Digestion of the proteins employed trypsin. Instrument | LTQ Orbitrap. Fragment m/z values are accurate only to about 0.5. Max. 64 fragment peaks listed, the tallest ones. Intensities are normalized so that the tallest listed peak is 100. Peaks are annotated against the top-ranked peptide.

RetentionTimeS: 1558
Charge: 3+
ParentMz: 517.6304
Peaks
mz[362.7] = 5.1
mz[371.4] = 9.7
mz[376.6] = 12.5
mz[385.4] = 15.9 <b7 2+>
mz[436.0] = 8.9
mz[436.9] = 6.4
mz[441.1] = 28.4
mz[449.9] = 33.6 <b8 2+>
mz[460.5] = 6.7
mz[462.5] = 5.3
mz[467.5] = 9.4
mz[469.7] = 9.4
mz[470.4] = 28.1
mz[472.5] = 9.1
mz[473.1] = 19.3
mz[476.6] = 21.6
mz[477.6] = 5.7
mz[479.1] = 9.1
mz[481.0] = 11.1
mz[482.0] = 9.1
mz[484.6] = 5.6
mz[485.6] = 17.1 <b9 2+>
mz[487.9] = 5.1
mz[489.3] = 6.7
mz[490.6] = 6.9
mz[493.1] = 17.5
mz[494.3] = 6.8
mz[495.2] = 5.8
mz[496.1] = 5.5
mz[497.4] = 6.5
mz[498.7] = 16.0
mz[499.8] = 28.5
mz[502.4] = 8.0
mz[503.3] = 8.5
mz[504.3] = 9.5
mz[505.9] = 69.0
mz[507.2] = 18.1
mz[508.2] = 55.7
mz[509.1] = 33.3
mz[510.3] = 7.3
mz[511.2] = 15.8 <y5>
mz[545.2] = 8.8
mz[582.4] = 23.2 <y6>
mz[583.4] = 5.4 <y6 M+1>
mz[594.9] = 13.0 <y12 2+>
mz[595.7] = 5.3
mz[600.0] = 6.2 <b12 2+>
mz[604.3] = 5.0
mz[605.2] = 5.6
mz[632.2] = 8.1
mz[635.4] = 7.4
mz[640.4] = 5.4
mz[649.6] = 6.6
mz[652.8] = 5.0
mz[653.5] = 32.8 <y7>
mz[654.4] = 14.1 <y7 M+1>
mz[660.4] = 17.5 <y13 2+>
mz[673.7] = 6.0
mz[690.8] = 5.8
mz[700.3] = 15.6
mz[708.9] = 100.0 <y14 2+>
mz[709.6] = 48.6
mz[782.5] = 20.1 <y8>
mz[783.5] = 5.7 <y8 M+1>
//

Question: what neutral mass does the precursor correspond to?
Multiplying (m/z − 1.00728) by 3 gives a neutral mass of 1549.869 Da.

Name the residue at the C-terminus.
Lysine, K.

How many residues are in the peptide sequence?
15 amino acid residues.

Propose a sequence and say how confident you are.
K[Label:13C(6)]PMVLGHEAAGTVTK[Label:13C(6)] (confident, 99%)

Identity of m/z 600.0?
m/z 600.0 is due to b12 2+, that is, the first 12 residues (KPMVLGHEAAGT), charge 2+.

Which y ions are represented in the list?
y5, y6, y7, y8, y12, y13 and y14.